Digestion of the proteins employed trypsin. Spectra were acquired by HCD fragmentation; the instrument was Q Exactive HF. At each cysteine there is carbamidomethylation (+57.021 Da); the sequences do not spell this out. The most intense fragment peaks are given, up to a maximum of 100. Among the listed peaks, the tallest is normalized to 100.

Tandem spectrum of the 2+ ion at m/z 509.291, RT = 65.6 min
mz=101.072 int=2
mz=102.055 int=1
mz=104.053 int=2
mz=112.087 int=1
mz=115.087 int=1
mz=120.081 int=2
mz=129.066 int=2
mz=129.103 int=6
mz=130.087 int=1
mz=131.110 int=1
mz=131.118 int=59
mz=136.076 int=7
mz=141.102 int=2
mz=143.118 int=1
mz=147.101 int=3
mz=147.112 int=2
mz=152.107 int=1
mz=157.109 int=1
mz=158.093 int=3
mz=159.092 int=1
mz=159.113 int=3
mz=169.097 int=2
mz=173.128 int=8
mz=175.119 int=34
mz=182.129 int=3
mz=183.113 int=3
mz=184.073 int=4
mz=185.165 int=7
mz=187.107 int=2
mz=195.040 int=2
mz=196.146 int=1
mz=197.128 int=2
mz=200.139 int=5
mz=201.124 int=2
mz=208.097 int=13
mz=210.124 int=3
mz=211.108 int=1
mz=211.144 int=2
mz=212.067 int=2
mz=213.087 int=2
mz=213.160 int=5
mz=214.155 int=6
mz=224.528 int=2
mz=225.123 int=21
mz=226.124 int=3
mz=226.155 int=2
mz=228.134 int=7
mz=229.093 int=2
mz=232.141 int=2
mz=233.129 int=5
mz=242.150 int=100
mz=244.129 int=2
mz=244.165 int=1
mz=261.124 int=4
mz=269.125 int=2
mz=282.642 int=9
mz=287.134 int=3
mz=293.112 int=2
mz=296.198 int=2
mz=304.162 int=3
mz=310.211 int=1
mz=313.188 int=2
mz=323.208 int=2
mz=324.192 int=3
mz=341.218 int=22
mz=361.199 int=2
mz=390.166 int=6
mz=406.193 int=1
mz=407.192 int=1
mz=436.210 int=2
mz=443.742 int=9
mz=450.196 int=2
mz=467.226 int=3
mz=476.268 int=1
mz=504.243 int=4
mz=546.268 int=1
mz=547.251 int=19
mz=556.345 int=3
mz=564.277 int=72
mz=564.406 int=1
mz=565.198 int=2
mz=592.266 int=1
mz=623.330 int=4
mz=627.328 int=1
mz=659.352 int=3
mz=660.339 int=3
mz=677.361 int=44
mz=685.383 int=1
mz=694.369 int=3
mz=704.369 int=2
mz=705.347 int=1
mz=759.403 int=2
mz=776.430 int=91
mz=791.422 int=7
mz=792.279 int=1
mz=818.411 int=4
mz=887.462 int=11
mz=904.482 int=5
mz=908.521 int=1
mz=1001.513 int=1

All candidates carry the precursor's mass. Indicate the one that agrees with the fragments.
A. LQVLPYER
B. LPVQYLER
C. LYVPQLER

A, which is LQVLPYER. The counts of b and y ions that match are 10 for A, 5 for B and 3 for C.

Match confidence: secure, 99%
Peak annotations:
101.072 → Q immonium
102.055 → E immonium
112.087 → R-NH3 immonium
136.076 → Y immonium
157.109 → y1-H2O
158.093 → y1-NH3
175.119 → y1
185.165 → int VL-CO
200.139 → int QV-CO
211.144 → int LP
213.160 → int VL
214.155 → a2
225.123 → b2-NH3
228.134 → int QV
233.129 → int PY-CO
242.150 → b2
261.124 → int PY
282.642 → y4++
287.134 → y2-NH3
293.112 → int YE
304.162 → y2
310.211 → int VLP
323.208 → b3-H2O
324.192 → b3-NH3
341.218 → b3
390.166 → int PYE
443.742 → y7-H2O++
450.196 → y3-NH3
467.226 → y3
546.268 → y4-H2O
547.251 → y4-NH3
564.277 → y4
659.352 → y5-H2O
660.339 → y5-NH3
677.361 → y5
759.403 → y6-NH3
776.430 → y6
887.462 → y7-NH3
904.482 → y7